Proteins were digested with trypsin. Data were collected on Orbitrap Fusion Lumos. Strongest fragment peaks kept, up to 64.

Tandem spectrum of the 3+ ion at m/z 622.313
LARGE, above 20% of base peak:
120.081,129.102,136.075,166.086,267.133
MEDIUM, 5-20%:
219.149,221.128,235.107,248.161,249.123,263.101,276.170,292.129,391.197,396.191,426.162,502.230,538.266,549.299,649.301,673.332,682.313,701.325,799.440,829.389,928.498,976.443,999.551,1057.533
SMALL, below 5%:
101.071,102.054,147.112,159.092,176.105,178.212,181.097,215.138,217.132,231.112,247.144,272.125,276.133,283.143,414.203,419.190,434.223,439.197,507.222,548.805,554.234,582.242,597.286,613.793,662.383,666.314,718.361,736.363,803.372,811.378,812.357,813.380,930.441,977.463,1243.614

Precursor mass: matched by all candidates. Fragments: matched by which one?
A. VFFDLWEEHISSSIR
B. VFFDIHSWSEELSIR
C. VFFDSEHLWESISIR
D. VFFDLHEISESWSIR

VFFDLWEEHISSSIR (A).

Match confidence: high, 99%
Peak labels:
| m/z | ion |
|---|---|
| 102.054 | E immonium |
| 120.081 | F immonium |
| 159.092 | W immonium |
| 219.149 | a2 |
| 247.144 | b2 |
| 549.299 | y5 |
| 613.793 | y10-NH3 2+ |
| 662.383 | y6 |
| 736.363 | y12 2+ |
| 799.440 | y7 |
| 928.498 | y8 |
| 1057.533 | y9 |
| 1243.614 | y10 |